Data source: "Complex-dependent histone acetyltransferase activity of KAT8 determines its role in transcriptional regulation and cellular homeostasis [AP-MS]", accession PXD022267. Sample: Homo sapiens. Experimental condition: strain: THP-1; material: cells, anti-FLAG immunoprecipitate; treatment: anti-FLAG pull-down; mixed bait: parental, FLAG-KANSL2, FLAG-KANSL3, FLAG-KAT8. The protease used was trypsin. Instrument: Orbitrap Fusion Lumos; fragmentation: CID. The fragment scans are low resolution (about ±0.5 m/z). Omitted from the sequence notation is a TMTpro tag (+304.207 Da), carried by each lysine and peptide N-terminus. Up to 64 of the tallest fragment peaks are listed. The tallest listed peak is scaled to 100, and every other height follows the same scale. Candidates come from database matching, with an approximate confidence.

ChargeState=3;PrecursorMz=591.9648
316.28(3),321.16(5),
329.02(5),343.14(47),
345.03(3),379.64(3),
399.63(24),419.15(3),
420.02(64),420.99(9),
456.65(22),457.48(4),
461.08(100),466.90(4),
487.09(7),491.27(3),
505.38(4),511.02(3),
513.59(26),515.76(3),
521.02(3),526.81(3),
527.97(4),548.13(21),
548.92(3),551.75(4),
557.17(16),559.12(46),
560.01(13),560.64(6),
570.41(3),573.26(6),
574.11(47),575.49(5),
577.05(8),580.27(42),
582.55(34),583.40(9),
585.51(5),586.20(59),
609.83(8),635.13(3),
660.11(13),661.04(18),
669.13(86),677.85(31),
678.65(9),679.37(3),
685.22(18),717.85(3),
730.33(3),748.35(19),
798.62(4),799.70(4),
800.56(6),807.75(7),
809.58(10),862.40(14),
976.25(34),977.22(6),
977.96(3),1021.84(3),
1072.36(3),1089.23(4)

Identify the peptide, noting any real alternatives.
* DQHLNNSSSSPQR (confident, 99%)

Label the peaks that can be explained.
y4 = 487.09, y5 = 574.11, y6 = 661.04, y7 = 748.35, y8 = 862.40, y9 = 976.25, y10 = 1089.23, y12^2 = 677.85, b1 = 420.02, b2 = 548.13, b3 = 685.22, b3^2 = 343.14, b4^2 = 399.63, b5^2 = 456.65, b6^2 = 513.59, b7^2 or y5-17 = 557.17, p-18^3 = 586.20, b1 iso1 = 420.99, y9 iso1 = 977.22